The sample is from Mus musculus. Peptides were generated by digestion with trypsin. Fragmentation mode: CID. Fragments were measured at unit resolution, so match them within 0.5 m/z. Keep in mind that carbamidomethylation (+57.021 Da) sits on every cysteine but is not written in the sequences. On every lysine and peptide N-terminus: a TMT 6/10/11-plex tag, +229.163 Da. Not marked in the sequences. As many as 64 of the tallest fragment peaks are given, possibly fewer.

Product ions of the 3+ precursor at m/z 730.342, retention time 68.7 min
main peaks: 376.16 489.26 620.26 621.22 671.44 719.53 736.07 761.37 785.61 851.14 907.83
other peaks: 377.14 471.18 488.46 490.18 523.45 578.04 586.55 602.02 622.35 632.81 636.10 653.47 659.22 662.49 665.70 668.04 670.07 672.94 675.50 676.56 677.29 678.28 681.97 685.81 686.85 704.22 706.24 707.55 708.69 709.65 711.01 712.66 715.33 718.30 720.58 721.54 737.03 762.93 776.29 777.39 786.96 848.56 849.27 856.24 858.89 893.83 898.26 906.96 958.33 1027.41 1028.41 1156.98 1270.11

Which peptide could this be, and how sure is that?
ENET[Phospho]DEENAEVMIK
Match probability: 0.99

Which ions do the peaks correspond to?
- y1, 376.16
- y2, 489.26
- y3, 620.26
- y4, 719.53
- y5, 848.56
- y10^2, 704.22
- b5, 898.26
- b6, 1027.41
- b9^2, 671.44
- b11^2, 785.61
- b12^2, 851.14
- b13^2, 907.83
- b10^2 or b11-H3PO4^2, 736.07
- y1 iso1, 377.14
- y2 iso1, 490.18
- b6 iso1, 1028.41

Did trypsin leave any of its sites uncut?
None.

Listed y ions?
y1, y2, y3, y4, y5 and y10.